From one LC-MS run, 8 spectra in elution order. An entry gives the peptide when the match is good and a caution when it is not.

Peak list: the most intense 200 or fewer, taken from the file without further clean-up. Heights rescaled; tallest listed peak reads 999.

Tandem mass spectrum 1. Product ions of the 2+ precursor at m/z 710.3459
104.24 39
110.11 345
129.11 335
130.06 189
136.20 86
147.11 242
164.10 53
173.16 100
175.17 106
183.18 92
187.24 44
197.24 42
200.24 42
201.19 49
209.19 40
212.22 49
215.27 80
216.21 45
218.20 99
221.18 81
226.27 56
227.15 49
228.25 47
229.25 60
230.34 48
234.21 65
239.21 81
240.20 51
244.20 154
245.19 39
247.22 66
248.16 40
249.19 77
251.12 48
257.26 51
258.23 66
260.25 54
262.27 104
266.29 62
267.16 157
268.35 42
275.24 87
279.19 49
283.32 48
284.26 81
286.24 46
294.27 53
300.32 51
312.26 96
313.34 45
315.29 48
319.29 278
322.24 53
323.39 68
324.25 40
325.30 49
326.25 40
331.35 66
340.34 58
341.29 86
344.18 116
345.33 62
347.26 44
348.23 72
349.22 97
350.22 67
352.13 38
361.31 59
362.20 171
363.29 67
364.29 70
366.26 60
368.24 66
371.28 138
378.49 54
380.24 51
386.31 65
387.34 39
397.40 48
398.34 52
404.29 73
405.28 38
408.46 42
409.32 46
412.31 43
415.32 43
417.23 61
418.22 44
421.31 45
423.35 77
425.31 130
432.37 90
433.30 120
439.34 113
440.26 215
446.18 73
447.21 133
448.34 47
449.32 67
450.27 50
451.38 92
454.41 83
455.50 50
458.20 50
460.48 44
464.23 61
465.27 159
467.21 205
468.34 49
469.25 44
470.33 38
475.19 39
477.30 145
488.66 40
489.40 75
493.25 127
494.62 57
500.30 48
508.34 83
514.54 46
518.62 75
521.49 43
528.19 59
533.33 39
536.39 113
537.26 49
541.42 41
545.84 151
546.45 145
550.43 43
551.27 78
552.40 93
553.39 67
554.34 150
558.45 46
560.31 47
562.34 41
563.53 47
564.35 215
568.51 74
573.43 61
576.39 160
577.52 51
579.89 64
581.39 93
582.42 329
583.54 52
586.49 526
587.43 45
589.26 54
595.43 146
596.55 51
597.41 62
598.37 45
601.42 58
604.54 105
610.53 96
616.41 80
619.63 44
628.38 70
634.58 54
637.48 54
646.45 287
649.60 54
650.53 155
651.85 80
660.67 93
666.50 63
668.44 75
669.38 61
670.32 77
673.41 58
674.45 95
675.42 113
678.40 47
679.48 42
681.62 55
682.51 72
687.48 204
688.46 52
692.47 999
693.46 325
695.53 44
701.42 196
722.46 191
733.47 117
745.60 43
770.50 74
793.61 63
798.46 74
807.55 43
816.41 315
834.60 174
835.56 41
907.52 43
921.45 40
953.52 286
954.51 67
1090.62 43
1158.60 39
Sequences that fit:
1. VTEHHETPGLGDK (0.99)
Chemical formula: C60H94N18O22; Theoretical neutral mass: 1418.6790 Da; Intensity explained: 28%; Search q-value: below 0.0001; Neutral mass: 1418.677 Da
Fragment annotation: 110.11 is imm. H, 129.11 is y1-H2O+, 147.11 is y1+, 173.16 is a2+, 183.18 is b2-H2O+, 201.19 is b2+, 244.20 is y2-H2O+, 262.27 is y2+, 312.26 is b3-H2O+, 319.29 is y3+, 432.37 is y4+, 439.34 is a4+, 449.32 is b4-H2O+, 467.21 is b4+, 468.34 is b4+ iso1, 477.30 is y9++, 489.40 is y5+, 545.84 is y10++, 576.39 is a5+, 586.49 is y6+, 587.43 is y6+ iso1, 604.54 is b5+, 610.53 is y11++, 687.48 is y7+, 688.46 is y7+ iso1, 701.42 is precursor-H2O++, 733.47 is b6+, 816.41 is y8+, 834.60 is b7+, 835.56 is b7+ iso1, 953.52 is y9+, 954.51 is y9+ iso1, 1090.62 is y10+, 1158.60 is b11+

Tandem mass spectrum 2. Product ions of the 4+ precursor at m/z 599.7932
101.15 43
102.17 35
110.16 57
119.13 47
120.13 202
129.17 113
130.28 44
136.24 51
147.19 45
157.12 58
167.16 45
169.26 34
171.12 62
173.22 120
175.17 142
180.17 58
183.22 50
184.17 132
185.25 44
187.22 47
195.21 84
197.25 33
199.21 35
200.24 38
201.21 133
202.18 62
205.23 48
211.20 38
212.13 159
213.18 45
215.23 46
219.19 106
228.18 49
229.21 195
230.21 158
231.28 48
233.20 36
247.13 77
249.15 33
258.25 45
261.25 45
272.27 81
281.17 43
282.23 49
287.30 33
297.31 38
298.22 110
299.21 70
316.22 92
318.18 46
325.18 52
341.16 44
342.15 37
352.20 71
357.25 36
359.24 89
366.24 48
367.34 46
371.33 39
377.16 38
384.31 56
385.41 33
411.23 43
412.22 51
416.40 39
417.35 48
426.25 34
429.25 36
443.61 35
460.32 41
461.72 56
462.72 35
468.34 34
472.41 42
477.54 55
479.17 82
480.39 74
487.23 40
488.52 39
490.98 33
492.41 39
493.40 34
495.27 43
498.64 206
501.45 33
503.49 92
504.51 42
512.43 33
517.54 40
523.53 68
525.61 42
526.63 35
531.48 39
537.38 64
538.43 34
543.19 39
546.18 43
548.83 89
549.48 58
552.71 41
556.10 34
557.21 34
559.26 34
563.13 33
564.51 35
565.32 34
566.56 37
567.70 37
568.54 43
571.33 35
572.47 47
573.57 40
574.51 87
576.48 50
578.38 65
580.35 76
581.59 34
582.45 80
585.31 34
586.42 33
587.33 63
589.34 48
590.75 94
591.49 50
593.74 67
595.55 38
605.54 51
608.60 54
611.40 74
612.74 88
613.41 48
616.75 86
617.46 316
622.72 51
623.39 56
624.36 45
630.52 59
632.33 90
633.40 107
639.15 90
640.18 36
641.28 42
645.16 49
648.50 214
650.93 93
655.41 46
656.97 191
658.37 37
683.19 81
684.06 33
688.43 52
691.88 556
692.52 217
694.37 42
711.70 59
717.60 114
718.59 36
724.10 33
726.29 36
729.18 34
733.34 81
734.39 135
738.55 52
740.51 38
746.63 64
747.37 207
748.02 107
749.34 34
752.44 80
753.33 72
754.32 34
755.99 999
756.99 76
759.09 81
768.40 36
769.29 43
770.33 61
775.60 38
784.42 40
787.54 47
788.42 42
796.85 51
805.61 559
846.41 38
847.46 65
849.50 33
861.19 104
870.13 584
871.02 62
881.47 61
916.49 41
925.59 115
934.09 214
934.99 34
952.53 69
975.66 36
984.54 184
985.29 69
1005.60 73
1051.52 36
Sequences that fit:
1. NNSLTQEVQSAQHQREELER (0.99)
Chemical formula: C96H158N34O38; Theoretical neutral mass: 2395.1476 Da; Intensity explained: 28%; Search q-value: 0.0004; Neutral mass: 2395.144 Da
Fragment annotation: 175.17 is y1+, 201.21 is a2+, 212.13 is b2-NH3+, 229.21 is b2+, 316.22 is b3+, 429.25 is b4+, 548.83 is y8++, 648.50 is y10++, 656.97 is y16+++, 691.88 is y11++, 755.99 is y12++, 805.61 is y13++, 870.13 is y14++, 934.09 is y15++, 984.54 is y16++

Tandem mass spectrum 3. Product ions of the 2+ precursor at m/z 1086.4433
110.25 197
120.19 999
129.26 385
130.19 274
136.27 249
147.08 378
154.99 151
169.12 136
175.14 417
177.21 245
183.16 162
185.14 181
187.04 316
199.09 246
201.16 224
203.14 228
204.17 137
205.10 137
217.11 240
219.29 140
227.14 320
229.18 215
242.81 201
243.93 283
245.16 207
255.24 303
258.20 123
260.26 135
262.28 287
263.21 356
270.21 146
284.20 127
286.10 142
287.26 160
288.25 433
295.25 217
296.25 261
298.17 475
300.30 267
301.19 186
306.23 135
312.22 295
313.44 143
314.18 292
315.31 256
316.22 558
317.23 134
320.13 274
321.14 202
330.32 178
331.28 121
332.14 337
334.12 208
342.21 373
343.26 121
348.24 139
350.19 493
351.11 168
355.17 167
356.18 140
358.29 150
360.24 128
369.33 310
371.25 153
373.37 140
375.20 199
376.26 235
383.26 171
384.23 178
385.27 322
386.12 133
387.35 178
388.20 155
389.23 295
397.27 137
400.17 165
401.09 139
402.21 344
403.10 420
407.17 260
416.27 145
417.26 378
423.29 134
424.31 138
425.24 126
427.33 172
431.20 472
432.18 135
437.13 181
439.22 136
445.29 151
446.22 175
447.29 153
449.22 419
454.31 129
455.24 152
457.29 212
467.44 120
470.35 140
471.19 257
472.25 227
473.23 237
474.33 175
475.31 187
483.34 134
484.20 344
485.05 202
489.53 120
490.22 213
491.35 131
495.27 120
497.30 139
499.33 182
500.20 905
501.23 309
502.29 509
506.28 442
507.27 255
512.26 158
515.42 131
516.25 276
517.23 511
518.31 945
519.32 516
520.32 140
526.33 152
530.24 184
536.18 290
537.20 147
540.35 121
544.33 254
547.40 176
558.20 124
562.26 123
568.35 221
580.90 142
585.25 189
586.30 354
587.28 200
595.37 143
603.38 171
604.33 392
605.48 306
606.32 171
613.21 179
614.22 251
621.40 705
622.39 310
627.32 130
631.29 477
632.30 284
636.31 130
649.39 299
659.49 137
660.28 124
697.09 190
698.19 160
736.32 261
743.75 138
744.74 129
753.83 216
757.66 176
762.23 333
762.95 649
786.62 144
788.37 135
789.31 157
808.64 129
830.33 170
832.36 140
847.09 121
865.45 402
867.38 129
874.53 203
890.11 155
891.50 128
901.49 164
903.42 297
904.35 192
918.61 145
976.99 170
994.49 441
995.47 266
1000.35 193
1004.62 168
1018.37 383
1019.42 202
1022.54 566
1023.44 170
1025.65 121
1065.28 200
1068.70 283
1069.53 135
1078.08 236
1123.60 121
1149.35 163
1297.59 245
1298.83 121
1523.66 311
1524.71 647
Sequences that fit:
1. EGFDSLPESSEEEDDMLDK (0.99)
Chemical formula: C89H134N20O41S; Theoretical neutral mass: 2170.8736 Da; Intensity explained: 22%; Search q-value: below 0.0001; Neutral mass: 2170.872 Da
Fragment annotation: 120.19 is imm. F, 129.26 is y1-H2O+, 147.08 is y1+, 169.12 is b2-H2O+, 187.04 is b2+, 262.28 is y2+, 306.23 is a3+, 316.22 is b3-H2O+, 334.12 is b3+, 358.29 is y3-NH3+, 375.20 is y3+, 431.20 is b4-H2O+, 432.18 is b4-H2O+ iso1, 449.22 is b4+, 506.28 is y4+, 518.31 is b5-H2O+, 536.18 is b5+, 603.38 is y5-H2O+, 621.40 is y5+, 622.39 is y5+ iso1, 631.29 is b6-H2O+, 649.39 is b6+, 736.32 is y6+, 865.45 is y7+, 994.49 is y8+, 995.47 is y8+ iso1, 1123.60 is y9+, 1297.59 is y11+, 1523.66 is y13+

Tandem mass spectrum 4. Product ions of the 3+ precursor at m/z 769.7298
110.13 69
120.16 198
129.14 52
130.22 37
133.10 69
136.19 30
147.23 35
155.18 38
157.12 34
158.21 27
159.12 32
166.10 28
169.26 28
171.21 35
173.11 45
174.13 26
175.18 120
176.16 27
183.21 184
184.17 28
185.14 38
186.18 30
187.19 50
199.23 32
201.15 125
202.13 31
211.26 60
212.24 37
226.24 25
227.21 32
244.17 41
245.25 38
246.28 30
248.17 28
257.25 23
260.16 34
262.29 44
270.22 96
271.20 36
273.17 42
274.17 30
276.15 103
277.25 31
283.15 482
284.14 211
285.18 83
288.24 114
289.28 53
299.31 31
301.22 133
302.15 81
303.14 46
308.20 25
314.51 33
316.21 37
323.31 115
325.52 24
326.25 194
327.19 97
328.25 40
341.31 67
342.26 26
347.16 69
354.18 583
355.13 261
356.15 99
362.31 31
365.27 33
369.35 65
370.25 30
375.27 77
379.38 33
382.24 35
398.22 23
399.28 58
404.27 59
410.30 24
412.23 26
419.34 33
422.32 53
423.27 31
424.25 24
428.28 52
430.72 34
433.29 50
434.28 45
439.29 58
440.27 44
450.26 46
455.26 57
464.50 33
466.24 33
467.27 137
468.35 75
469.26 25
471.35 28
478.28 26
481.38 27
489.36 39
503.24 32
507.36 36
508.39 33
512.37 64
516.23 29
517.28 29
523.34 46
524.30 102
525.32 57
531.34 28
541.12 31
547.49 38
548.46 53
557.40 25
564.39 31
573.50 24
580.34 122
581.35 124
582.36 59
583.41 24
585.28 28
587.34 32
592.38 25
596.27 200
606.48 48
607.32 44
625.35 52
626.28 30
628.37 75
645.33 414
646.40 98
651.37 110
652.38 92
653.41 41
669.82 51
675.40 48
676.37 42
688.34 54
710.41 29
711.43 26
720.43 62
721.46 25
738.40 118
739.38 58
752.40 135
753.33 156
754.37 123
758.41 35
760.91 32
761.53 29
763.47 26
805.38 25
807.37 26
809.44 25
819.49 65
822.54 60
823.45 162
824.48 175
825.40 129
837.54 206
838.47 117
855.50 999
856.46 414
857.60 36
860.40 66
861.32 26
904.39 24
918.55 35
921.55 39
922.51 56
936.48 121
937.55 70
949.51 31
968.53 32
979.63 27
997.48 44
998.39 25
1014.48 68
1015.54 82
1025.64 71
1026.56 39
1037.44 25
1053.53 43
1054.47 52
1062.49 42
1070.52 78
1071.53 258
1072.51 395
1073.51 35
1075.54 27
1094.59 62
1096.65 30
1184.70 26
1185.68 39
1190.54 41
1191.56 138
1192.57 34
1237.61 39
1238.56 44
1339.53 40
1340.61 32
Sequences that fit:
1. LGHTDTLVVC[+57.0215]DAGLPIPNSTAR (0.99)
Chemical formula: C98H163N29O33S; Theoretical neutral mass: 2306.1689 Da; Intensity explained: 23%; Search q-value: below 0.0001; Neutral mass: 2306.168 Da
Fragment annotation: 110.13 is imm. H, 171.21 is b2+, 175.18 is y1+, 308.20 is b3+, 323.31 is y6++, 347.16 is y3+, 524.30 is b5+, 625.35 is b6+, 645.33 is y6+, 646.40 is y6+ iso1, 738.40 is b7+, 739.38 is b7+ iso1, 758.41 is y7+, 837.54 is b8+, 838.47 is b8+ iso1, 855.50 is y8+, 856.46 is y8+ iso1, 936.48 is b9+, 968.53 is y9+, 1025.64 is y10+, 1026.56 is y10+ iso1

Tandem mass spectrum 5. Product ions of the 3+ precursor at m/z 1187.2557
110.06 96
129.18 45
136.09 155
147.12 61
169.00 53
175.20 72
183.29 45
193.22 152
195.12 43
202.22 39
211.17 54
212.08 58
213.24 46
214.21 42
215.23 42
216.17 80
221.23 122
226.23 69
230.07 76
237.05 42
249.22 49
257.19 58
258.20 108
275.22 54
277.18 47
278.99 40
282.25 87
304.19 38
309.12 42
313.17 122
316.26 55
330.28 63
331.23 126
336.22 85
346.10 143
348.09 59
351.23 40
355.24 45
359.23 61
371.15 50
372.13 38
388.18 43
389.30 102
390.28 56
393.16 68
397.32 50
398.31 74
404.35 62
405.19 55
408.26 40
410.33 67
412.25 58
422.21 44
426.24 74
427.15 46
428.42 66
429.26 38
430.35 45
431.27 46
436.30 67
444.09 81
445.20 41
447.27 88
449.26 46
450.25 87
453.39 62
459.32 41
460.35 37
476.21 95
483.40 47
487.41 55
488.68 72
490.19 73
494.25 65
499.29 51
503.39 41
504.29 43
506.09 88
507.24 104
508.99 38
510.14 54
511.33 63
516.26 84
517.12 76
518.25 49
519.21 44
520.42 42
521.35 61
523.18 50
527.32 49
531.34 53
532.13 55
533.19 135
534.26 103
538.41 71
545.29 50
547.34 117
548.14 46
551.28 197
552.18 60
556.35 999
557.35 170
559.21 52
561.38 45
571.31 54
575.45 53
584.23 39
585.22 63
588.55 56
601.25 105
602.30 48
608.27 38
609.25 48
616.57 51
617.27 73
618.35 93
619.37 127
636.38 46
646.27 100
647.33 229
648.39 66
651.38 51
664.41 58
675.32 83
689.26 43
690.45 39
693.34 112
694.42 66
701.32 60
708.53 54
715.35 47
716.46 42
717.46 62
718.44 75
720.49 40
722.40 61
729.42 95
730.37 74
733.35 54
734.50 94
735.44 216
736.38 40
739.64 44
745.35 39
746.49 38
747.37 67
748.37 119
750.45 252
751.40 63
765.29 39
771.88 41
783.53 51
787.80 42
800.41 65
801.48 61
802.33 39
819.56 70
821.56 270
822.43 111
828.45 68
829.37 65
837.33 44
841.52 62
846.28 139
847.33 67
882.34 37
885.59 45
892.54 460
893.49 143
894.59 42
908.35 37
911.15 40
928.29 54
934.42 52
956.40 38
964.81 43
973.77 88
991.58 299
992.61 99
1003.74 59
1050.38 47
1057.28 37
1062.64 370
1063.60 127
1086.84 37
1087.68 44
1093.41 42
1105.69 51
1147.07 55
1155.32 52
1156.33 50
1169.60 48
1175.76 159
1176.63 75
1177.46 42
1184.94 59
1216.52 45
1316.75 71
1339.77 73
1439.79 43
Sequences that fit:
1. GYDNTLTVYTTRPDTFM[+15.9949]GATYLAVAAGHPLAQK (0.99)
Chemical formula: C159H243N41O50S; Theoretical neutral mass: 3558.7453 Da; Intensity explained: 37%; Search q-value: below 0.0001; Neutral mass: 3558.745 Da
Fragment annotation: 110.06 is imm. H, 136.09 is imm. Y, 147.12 is y1+, 193.22 is a2+, 258.20 is y2-NH3+, 275.22 is y2+, 336.22 is b3+, 346.10 is y3+, 450.25 is b4+, 459.32 is y4+, 533.19 is b5-H2O+, 551.28 is b5+, 552.18 is b5+ iso1, 556.35 is y5+, 557.35 is y5+ iso1, 646.27 is b6-H2O+, 647.33 is b6-NH3+, 648.39 is b6-NH3+ iso1, 664.41 is b6+, 693.34 is y6+ or b12++, 748.37 is b7-NH3+, 750.45 is y7+, 751.40 is y7+ iso1, 765.29 is b7+, 821.56 is y8+, 822.43 is y8+ iso1, 892.54 is y9+, 893.49 is y9+ iso1, 991.58 is y10+, 992.61 is y10+ iso1, 1062.64 is y11+, 1063.60 is y11+ iso1, 1175.76 is y12+, 1176.63 is y12+ iso1

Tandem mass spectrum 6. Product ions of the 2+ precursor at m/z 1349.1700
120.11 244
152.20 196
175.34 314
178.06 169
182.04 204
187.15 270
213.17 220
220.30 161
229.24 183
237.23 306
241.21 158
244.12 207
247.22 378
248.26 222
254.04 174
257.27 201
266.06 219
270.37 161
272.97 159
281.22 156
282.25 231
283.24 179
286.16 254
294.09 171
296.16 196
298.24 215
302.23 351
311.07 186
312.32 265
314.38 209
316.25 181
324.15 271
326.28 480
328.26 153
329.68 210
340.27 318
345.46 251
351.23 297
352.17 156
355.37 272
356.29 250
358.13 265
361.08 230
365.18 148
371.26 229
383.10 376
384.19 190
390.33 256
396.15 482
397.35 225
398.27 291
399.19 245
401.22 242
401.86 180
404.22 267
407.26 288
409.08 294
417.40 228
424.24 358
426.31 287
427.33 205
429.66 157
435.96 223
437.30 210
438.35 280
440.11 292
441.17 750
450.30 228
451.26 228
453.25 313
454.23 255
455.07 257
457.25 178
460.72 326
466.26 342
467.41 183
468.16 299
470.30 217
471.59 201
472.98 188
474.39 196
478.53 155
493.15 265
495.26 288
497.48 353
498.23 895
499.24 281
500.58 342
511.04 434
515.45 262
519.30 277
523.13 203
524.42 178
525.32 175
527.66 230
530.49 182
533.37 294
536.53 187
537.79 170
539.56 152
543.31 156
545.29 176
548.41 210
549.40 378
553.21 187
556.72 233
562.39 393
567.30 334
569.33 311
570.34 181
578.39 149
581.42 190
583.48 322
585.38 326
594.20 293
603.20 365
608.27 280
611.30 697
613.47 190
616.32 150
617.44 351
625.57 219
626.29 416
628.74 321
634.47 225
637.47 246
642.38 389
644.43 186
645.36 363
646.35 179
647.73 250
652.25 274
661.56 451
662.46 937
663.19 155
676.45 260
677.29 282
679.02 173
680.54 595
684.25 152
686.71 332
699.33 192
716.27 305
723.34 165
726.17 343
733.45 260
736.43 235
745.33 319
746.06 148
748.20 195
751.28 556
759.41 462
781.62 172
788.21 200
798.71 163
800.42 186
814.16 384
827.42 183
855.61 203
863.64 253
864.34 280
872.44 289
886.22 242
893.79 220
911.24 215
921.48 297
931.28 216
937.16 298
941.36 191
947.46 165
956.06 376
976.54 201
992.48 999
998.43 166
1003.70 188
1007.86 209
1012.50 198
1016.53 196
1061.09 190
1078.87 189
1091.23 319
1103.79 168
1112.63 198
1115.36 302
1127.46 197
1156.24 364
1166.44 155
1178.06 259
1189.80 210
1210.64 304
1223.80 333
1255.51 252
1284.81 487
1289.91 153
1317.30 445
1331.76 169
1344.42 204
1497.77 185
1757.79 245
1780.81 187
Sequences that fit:
1. VHSAATIAGIAFANAFLGVC[+57.0215]HSM[+15.9949]AHK (0.99)
Chemical formula: C119H185N35O33S2; Theoretical neutral mass: 2696.3315 Da; Intensity explained: 11%; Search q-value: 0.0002; Neutral mass: 2696.325 Da
Fragment annotation: 120.11 is imm. F, 237.23 is b2+, 266.06 is y2-H2O+, 296.16 is a3+, 324.15 is b3+, 466.26 is b5+, 567.30 is b6+, 652.25 is a7+, 680.54 is b7+, 723.34 is a8+, 726.17 is y6+, 733.45 is b8-H2O+, 751.28 is b8+, 886.22 is y7+, 921.48 is b10+, 992.48 is b11+, 1210.64 is b13+

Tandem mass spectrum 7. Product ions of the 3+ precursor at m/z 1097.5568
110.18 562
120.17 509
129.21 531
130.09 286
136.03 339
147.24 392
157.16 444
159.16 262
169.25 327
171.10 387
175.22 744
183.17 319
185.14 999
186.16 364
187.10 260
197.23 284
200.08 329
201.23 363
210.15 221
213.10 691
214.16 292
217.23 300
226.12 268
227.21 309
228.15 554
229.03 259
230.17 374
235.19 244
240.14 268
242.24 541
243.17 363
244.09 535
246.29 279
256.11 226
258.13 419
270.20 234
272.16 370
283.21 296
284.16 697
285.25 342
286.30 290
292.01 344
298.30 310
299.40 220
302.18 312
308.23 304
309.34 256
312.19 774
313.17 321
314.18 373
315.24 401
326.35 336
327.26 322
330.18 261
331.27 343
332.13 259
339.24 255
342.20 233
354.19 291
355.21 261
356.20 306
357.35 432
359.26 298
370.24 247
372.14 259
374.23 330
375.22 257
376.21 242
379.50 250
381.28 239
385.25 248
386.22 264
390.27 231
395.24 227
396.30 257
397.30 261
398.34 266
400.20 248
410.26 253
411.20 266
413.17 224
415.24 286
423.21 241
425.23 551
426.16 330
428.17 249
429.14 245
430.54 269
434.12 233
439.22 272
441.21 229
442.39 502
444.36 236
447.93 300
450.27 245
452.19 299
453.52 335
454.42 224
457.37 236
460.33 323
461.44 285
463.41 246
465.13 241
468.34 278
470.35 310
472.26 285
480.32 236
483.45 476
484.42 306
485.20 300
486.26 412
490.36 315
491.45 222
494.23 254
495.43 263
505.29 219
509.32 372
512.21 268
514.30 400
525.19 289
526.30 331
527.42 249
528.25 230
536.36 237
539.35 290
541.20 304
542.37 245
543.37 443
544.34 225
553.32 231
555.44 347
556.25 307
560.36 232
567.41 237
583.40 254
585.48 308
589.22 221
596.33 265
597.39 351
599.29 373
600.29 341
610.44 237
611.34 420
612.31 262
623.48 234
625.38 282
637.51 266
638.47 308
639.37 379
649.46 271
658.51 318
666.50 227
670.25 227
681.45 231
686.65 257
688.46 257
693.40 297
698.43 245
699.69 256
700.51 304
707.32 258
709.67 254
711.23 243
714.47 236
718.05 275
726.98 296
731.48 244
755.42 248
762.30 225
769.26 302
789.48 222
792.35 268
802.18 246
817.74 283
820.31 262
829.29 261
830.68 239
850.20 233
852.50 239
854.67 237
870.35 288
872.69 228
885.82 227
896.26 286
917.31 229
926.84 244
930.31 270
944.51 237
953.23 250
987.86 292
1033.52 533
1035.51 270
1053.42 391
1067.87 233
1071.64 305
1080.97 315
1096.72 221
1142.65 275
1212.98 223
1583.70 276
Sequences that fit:
1. RLVNNIYLGIGWALDVQHASQIDDDDPPR (0.60)
2. TWAQELGVSRATVENAYGELVAQGWLERR picked at isotope +1 (0.15)
3. something else (0.25)
Neutral mass: 3289.649 Da
Fragment annotation under the best match: 110.18 is imm. H, 129.21 is a1+, 136.03 is imm. Y, 157.16 is y1-H2O+, 159.16 is imm. W, 175.22 is y1+, 185.14 is b3++ or y3++, 242.24 is a2+ or b4++, 270.20 is b2+, 272.16 is y2+, 483.45 is b4+, 597.39 is b5+, 599.29 is y5+, 693.40 is b6-NH3+ or y18+++, 700.51 is b12++, 714.47 is y6+, 769.26 is y21+++, 829.29 is y7+, 850.20 is b15++, 854.67 is y15++, 1067.87 is b19++ or y19++

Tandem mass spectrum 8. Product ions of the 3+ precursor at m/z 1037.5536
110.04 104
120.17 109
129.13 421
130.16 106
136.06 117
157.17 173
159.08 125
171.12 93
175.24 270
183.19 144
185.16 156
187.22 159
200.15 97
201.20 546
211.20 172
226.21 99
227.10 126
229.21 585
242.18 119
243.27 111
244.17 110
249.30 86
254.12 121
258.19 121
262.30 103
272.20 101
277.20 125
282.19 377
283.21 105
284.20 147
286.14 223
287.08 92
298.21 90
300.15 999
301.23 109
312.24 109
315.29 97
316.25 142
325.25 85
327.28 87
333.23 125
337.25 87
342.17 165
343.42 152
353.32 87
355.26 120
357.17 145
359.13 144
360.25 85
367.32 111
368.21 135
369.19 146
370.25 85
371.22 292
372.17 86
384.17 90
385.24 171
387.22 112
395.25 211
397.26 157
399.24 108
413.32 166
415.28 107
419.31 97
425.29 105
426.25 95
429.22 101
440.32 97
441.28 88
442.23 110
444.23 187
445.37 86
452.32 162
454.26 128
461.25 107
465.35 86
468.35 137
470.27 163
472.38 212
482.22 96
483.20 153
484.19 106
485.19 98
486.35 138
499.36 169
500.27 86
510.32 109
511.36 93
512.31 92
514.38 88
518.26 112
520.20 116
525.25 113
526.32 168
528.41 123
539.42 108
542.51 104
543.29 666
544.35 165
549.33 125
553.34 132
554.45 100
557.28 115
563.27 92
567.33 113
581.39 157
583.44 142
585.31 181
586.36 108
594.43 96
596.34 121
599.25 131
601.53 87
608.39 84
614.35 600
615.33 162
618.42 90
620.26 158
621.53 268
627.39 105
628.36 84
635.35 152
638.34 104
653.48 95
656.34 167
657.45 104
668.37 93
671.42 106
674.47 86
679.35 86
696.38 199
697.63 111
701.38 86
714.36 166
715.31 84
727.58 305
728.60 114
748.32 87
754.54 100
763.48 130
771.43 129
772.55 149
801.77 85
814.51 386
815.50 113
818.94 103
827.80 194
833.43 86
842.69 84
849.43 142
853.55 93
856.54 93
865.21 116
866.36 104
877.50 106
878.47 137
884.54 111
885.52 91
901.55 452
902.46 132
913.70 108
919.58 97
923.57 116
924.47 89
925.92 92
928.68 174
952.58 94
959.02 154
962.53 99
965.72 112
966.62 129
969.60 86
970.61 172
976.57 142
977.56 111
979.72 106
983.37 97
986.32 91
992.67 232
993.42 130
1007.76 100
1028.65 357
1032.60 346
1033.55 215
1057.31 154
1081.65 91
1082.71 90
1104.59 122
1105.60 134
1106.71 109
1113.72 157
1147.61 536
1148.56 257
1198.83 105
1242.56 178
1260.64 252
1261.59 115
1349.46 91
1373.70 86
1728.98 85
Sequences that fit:
1. EVALGENGIIEGAKP[+15.9949]GTVVIDMSSIAPLASR (0.85)
2. EVALGENGIIEGAKPGTVVIDM[+15.9949]SSIAPLASR (0.15)
Chemical formula: C134H228N36O46S; Theoretical neutral mass: 3109.6329 Da; Intensity explained: 32%; Neutral mass: 3109.639 Da
Fragment annotation under the best match: 157.17 is y1-H2O+, 175.24 is y1+, 201.20 is a2+, 229.21 is b2+, 272.20 is a3+ or y5++, 282.19 is b3-H2O+, 300.15 is b3+, 333.23 is y3+, 395.25 is b4-H2O+, 413.32 is b4+, 452.32 is b5-H2O+, 470.27 is b5+, 526.32 is y5-NH3+, 543.29 is y5+, 544.35 is y5+ iso1, 596.34 is y6-H2O+, 599.25 is b6+, 614.35 is y6+, 615.33 is y6+ iso1, 696.38 is b7-NH3+, 727.58 is y7+, 728.60 is y7+ iso1, 814.51 is y8+, 815.50 is y8+ iso1, 884.54 is y9-NH3+, 901.55 is y9+, 902.46 is y9+ iso1, 1032.60 is y10+, 1033.55 is y10+ iso1, 1105.60 is b22++ or y22-H2O++, 1147.61 is y11+, 1148.56 is y11+ iso1, 1260.64 is y12+, 1261.59 is y12+ iso1

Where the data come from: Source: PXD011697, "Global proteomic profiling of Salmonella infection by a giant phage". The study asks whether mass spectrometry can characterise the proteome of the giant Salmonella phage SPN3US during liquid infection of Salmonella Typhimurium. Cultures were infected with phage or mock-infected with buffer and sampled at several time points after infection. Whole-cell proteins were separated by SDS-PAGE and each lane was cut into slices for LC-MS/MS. Recorded for this sample: organism: Salmonella enterica serovar Typhimurium; material: cells; medium: M9CA medium with glucose. Protein digestion was performed with trypsin. Tandem mass spectra were obtained on Orbitrap Fusion Lumos. Fragment m/z values are accurate only to about 0.5.